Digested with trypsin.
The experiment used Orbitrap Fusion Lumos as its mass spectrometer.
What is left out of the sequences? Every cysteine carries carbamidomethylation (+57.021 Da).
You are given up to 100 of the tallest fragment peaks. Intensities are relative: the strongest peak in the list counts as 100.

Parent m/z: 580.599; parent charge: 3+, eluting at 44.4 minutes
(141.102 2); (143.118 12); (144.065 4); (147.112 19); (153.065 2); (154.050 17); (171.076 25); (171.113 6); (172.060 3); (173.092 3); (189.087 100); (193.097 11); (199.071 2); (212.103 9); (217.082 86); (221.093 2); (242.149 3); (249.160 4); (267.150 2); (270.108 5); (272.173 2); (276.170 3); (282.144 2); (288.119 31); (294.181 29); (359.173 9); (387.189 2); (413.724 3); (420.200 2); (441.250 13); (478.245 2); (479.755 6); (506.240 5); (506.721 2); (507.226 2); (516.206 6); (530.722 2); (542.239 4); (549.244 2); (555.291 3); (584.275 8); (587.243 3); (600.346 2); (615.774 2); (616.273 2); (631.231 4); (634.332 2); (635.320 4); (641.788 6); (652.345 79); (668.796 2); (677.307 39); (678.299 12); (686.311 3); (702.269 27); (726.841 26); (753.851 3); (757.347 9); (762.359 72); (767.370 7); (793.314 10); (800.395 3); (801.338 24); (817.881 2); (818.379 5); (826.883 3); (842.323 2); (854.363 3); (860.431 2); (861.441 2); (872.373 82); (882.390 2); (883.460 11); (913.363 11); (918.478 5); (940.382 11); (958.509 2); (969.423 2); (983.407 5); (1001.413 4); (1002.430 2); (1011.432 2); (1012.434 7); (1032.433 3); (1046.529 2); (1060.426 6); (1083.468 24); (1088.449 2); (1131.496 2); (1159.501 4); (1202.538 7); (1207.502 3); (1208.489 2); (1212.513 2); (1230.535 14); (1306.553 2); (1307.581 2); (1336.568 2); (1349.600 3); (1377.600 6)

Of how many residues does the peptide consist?
Peptide length = 15 residues.

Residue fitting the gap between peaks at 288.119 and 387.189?
A gap of 99.070 fits valine (V), residue mass 99.068.

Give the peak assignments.
- 147.112: y1+ +K
- 294.181: y2+ +F
- 441.250: y3+ +F
- 555.291: y4+ +N
- 652.345: y5+ +P
- 767.370: y6+ +D
- 882.390: y7+ +D
- 1011.432: y8+ +E
- 584.275: y9++ +R
- 641.788: y10++ +D
- 677.307: y11++ +A
- 726.841: y12++ +V
- 762.359: y13++ +A
- 826.883: y14++ +E
- 217.082: b2+ +SE
- 288.119: b3+ +A
- 387.189: b4+ +V
- 1088.449: b10+
- 276.170: y2-H2O+
- 635.320: y5-NH3+
- 1336.568: y11-NH3+
- 668.796: y11-NH3++
- 753.851: y13-NH3++
- 817.881: y14-H2O++
- 199.071: b2-H2O+
- 270.108: b3-H2O+
- 189.087: a2+
- 143.118: AV-CO internal
- 171.113: AV internal
- 212.103: PN internal
- 242.149: AVA internal
- 359.173: PNF internal
- 506.240: PNFF internal
- 516.206: DRED internal

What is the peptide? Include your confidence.
1. SEAVADREDDPNFFK | 0.99

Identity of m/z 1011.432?
The ion y8+ accounts for m/z 1011.432: the last 8 residues (EDDPNFFK), charge 1+.